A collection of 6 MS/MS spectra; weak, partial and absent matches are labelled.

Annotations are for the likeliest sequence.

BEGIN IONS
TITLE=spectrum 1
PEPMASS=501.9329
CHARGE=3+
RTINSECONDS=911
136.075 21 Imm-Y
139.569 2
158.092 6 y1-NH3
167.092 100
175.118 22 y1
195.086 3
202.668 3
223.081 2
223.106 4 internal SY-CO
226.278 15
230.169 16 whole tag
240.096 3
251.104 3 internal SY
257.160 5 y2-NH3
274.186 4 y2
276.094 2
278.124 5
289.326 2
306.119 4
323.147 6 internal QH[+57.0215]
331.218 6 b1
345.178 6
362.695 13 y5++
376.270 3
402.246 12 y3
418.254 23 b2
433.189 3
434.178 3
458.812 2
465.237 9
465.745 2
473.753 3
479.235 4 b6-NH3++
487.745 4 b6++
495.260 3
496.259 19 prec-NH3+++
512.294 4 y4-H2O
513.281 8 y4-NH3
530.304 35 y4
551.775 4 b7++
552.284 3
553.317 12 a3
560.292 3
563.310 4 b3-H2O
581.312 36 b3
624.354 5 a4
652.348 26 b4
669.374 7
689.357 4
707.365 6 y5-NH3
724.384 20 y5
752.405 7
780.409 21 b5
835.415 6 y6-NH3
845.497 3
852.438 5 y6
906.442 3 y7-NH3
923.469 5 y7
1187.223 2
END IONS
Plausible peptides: {"[+229.1629]-TSYAQH[+57.0215]QQVR": 0.90}
Elemental formula: C61[13C]4H103N20[15N]O20; Backbone bonds with an ion: 9 of 9

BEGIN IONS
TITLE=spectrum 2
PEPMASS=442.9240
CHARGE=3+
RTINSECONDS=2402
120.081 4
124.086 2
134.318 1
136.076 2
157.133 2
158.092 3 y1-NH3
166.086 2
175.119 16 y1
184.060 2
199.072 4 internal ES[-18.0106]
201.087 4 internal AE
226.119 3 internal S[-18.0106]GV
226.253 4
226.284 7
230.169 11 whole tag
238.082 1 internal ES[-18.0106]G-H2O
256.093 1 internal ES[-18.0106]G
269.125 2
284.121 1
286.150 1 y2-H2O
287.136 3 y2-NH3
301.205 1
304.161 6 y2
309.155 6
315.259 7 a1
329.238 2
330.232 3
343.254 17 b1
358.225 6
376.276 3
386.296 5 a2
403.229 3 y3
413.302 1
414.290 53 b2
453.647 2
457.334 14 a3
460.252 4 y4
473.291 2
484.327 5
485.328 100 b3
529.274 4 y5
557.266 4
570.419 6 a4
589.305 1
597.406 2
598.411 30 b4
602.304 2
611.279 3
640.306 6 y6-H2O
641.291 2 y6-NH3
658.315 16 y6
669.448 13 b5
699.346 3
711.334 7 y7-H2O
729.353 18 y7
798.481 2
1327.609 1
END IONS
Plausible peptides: {"[+229.1629]-LAAIAES[-18.0106]GVER": 0.90}
Elemental formula: C55[13C]4H100N15[15N]O18; Backbone bonds with an ion: 10 of 10

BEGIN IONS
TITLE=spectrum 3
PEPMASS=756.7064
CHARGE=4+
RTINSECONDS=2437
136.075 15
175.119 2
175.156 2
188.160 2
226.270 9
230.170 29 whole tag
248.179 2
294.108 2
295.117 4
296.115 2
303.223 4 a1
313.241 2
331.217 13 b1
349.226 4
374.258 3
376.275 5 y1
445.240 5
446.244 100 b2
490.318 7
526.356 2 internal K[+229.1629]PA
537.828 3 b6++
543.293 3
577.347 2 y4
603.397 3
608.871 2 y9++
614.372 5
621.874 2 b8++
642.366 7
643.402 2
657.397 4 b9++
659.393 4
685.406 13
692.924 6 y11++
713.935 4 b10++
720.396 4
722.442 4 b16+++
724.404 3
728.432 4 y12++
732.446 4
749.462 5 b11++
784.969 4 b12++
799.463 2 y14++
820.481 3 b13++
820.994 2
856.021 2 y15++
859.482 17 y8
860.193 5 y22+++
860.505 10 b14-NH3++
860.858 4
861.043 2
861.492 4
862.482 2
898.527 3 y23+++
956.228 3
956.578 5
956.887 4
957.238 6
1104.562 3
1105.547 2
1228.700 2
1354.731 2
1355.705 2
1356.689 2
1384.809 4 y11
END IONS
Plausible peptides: {"[+229.1629]-TN[+0.9840]GLTK[+229.1629]PAALAAAPAK[+229.1629]PGGAGGSK[+229.1629]": 0.98}
Elemental formula: C123[13C]16H235N31[15N]4O38; Backbone bonds with an ion: 13 of 23

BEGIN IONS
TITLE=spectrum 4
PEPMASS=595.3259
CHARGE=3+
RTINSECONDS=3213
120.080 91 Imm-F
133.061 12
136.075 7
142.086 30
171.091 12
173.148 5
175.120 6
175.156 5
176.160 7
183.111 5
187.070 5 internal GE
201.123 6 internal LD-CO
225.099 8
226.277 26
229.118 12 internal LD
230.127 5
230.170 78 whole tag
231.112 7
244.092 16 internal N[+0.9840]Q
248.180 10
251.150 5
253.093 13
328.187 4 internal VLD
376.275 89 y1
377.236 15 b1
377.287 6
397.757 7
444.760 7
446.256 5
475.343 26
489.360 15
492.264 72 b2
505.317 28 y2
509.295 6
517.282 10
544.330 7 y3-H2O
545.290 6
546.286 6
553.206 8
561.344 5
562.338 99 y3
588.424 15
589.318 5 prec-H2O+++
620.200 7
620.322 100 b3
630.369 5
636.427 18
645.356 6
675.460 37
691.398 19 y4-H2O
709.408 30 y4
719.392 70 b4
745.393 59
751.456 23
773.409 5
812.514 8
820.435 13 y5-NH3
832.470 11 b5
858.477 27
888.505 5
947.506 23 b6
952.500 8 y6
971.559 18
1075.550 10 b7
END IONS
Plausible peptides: {"[+229.1629]-FN[+0.9840]QVLDQFGEK[+229.1629]": 0.99}
Elemental formula: C76[13C]8H128N16[15N]2O24; Backbone bonds with an ion: 10 of 10

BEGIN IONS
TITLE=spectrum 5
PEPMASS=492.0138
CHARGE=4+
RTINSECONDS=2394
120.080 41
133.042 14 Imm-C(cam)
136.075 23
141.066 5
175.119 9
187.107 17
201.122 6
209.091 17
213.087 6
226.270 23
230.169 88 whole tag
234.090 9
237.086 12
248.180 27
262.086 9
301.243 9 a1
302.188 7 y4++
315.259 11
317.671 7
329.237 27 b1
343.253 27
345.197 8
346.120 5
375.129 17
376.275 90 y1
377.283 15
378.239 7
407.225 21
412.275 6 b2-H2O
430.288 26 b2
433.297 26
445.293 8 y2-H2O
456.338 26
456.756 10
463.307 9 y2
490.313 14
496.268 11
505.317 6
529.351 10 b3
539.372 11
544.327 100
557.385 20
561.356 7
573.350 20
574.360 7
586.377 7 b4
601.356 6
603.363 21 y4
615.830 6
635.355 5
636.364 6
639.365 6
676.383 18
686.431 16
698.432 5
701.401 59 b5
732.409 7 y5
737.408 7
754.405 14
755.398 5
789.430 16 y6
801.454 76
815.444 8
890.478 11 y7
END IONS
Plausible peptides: {"[+229.1629]-VTVGDITC[+57.0215]TGEGT[-18.0106]SK[+229.1629]": 0.70, "[+229.1629]-VTVGDITC[+57.0215]TGEGTS[-18.0106]K[+229.1629]": 0.15}
Localization is not certain.

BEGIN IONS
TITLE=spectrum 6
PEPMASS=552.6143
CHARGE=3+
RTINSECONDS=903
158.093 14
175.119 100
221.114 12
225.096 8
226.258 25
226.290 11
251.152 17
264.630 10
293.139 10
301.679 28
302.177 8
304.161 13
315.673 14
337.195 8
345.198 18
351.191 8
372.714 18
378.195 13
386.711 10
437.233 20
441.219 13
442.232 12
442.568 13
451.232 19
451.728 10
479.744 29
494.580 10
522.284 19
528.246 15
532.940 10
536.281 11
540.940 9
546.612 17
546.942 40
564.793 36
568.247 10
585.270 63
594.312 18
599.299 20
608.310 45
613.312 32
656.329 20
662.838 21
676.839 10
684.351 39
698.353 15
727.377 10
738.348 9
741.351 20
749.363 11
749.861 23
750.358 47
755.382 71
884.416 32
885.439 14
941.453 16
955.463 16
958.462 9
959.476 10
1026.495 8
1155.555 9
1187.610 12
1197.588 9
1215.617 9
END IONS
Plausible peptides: none found

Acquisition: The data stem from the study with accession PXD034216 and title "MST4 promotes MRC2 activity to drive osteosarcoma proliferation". Origin (species): Homo sapiens. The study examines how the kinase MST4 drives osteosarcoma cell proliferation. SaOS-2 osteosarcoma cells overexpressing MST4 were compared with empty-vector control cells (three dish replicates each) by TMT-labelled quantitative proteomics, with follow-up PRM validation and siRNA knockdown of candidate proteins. Sample conditions: strain: SaOS-2; material: osteosarcoma cells; tmt mix: MST4 overexpression and empty vector control, three replicates each. The protease here was trypsin. Acquisition details: instrument Orbitrap Fusion, fragmentation HCD.